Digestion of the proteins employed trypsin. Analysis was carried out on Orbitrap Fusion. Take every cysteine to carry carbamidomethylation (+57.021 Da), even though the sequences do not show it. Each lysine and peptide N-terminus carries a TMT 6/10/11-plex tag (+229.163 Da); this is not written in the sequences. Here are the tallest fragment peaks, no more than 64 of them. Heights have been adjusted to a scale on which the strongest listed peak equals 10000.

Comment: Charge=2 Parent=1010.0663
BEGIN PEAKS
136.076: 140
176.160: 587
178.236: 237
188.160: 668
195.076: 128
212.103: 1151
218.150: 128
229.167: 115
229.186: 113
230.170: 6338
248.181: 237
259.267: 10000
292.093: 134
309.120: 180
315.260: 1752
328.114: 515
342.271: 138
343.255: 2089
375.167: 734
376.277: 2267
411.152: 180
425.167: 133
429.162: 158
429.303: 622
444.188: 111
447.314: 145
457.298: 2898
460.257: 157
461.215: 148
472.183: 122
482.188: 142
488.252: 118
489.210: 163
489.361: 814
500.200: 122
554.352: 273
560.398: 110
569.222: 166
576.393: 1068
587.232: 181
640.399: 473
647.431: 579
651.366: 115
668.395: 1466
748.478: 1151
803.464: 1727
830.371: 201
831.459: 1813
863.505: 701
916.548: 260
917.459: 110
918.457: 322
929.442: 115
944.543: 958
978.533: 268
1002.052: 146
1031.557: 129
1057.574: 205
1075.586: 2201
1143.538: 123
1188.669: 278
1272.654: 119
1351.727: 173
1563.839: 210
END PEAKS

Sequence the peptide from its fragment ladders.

The precursor appears at m/z 1010.0663 with charge 2+; its neutral mass is 2018.118 Da.

y series, C-terminal residue first, counted from water plus a proton (19.018):
y1 376.277: +357.259 = K(+229.16)
y2 489.361: +113.084 = L/I
y3 576.393: +87.032 = S
y4 647.431: +71.038 = A
y5 748.478: +101.047 = T
y6 863.505: +115.027 = D
y7 978.533: +115.028 = D
y8 1075.586: +97.053 = P
y9 1188.669: +113.083 = L/I
y10 1351.727: +163.058 = Y
From the final y ion to the whole peptide (MH+): 667.40 = a gap (residues unknown)

b series (read from the N-terminus; start 1.007, a proton):
b1 343.255: +342.248 = L/I with the terminal +229.16
b2 457.298: +114.043 = N
b3 554.352: +97.054 = P
b4 668.395: +114.043 = N
b5 831.459: +163.064 = Y
b6 944.543: +113.084 = L/I

INPNYLPDDTASIK matches; calculated mass 2018.109 Da. Note that the steps do not separate L from I.

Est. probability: 0.99
Fragment matches: 136.076 = immonium Y | 212.103 = int NP | 230.170 = intact tag | 315.260 = a1 | 328.114 = int PDD | 343.255 = b1 | 375.167 = int PNY | 376.277 = y1 | 429.162 = int PDDT | 429.303 = a2 | 457.298 = b2 | 488.252 = int PNYL | 489.210 = int NPNY | 489.361 = y2 | 500.200 = int PDDTA | 554.352 = b3 | 576.393 = y3 | 587.232 = int PDDTAS | 640.399 = a4 | 647.431 = y4 | 651.366 = b4-NH3 | 668.395 = b4 | 748.478 = y5 | 803.464 = a5 | 831.459 = b5 | 863.505 = y6 | 916.548 = a6 | 944.543 = b6 | 978.533 = y7 | 1057.574 = y8-H2O | 1075.586 = y8 | 1188.669 = y9 | 1351.727 = y10